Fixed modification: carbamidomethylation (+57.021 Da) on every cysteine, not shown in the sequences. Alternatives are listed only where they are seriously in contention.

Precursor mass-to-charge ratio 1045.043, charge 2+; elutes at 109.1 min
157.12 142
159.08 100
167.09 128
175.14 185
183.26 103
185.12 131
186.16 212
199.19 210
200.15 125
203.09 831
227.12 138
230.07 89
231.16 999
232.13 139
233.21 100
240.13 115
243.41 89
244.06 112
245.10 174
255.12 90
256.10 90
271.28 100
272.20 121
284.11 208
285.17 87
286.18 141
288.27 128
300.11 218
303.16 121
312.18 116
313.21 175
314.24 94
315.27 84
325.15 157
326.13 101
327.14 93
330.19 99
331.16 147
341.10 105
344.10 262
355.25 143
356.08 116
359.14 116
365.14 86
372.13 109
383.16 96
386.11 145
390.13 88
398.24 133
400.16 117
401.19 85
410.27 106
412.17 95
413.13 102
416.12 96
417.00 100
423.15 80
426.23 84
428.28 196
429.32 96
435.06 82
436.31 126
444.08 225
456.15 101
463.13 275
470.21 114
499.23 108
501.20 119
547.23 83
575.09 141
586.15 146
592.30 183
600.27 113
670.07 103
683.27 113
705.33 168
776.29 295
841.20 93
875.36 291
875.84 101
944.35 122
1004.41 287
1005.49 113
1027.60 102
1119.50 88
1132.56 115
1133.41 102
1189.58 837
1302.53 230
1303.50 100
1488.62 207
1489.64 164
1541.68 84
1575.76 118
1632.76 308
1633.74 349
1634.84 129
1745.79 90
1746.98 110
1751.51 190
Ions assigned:
m/z 157.12: y1-H2O
m/z 175.14: y1
m/z 203.09: a2
m/z 231.16: b2
m/z 303.16: y2
m/z 344.10: b3
m/z 463.13: y3
m/z 592.30: y4
m/z 705.33: y5
m/z 776.29: y6
m/z 875.36: y7
m/z 1004.41: y8
m/z 1005.49: y8 M+1
m/z 1132.56: y9
m/z 1133.41: y9 M+1
m/z 1189.58: y10
m/z 1302.53: y11
m/z 1303.50: y11 M+1
m/z 1488.62: y13
m/z 1489.64: y13 M+1
m/z 1575.76: y14
m/z 1632.76: y15
m/z 1633.74: y15 M+1
m/z 1745.79: y16
m/z 1746.98: y16 M+1
Potential peptides:
1. VMLLGSGELGKEVAIECQR 99%
Mods: only the fixed ones
Calculated mass: 2088.0707 Da
Intensity explained: 43%
Taxon: Escherichia coli
Precursor neutral mass: 2088.071 Da
Stretches of unproven order: V1-M2, G7-E8

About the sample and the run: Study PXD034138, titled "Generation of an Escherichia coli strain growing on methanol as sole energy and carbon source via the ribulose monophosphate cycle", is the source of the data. This sample is of Escherichia coli origin. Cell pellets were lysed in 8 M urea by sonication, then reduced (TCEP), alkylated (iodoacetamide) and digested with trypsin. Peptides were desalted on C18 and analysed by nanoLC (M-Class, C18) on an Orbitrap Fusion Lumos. Conditions of this sample: material: cells. The digest was prepared with trypsin. Analysis was carried out on Orbitrap Fusion Lumos. MS2 resolution: low (0.5 m/z tolerance).